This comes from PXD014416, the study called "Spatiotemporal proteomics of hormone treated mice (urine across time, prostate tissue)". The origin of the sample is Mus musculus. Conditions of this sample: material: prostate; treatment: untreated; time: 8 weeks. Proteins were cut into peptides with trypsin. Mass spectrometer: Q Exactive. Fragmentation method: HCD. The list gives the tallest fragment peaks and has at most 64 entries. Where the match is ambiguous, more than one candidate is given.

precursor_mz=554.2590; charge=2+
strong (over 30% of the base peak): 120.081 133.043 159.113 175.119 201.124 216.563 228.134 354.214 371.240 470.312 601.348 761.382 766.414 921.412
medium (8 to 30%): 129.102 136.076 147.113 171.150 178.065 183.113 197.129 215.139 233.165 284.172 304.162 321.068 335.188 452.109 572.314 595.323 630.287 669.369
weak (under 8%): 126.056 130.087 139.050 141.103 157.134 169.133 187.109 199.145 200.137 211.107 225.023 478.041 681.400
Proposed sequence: SVC(cam)C(cam)MVPVR
Posterior probability: 99%
Protein: Beta-defensin 50 (Defb50, Q6TU36)
Protein positions: 61-69
Organism: Mus musculus
Measured neutral mass: 1106.503 Da
What each peak is: 133.043 [imm. C(cam)]; 159.113 [a2]; 169.133 [int. VP-CO]; 175.119 [y1]; 187.109 [b2]; 197.129 [int. VP]; 321.068 [int. C(cam)C(cam)]; 354.214 [y3-NH3]; 371.240 [y3]; 452.109 [int. C(cam)C(cam)M]; 470.312 [y4]; 601.348 [y5]; 761.382 [y6]; 921.412 [y7]